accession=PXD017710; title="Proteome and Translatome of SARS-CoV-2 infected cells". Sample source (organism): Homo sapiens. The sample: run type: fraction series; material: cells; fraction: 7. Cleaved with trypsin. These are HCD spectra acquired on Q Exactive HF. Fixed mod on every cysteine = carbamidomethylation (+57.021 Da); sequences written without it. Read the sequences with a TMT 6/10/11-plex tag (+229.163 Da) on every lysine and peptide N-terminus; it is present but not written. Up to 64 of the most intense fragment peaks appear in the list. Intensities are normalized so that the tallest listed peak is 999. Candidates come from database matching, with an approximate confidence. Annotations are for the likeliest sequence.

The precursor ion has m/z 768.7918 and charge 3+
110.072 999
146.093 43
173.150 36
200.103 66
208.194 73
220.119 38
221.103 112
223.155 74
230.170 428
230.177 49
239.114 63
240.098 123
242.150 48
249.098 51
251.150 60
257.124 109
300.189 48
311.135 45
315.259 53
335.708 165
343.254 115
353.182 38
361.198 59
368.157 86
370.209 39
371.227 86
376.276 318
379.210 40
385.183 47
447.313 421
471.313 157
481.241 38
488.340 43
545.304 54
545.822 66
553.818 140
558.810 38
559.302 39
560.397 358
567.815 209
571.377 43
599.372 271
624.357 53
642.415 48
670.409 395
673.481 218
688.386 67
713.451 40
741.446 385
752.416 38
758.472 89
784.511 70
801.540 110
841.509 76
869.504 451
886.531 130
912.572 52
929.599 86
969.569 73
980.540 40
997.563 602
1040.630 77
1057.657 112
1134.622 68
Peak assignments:
376.276 → y1 +K
447.313 → y2 +A
560.397 → y3 +L
673.481 → y4 +L
801.540 → y5 +Q
929.599 → y6 +Q
1057.657 → y7 +Q
343.254 → b1 +L
471.313 → b2 +Q
599.372 → b3 +Q
670.409 → b4 +A
741.446 → b5 +A
869.504 → b6 +Q
997.563 → b7 +Q
1134.622 → b8 +H
567.815 → b8++
624.357 → b9++ +I
688.386 → b10++ +Q
752.416 → b11++ +Q
784.511 → y5-NH3
912.572 → y6-NH3
1040.630 → y7-NH3
980.540 → b7-NH3
558.810 → b8-H2O++
559.302 → b8-NH3++
315.259 → a1
571.377 → a3
642.415 → a4
713.451 → a5
841.509 → a6
969.569 → a7
200.103 → internal QA
223.155 → internal HI-CO
242.150 → internal IQ
251.150 → internal HI
257.124 → internal QQ
370.209 → internal IQQ
379.210 → internal QHI
385.183 → internal QQQ
110.072 → immonium H
230.170 → tag ion
Peptide call: LQQAAQQHIQQQLLAK
Confidence in the match: firm, 99%
Calculated mass: 2303.3479 Da; Explained intensity: 81%; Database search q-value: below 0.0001; From protein: G patch domain-containing protein 8 (GPATCH8, Q9UKJ3); Residues: 1323-1338; Species: Homo sapiens; Observed mass: 2303.354 Da; Residues the ladder does not order: none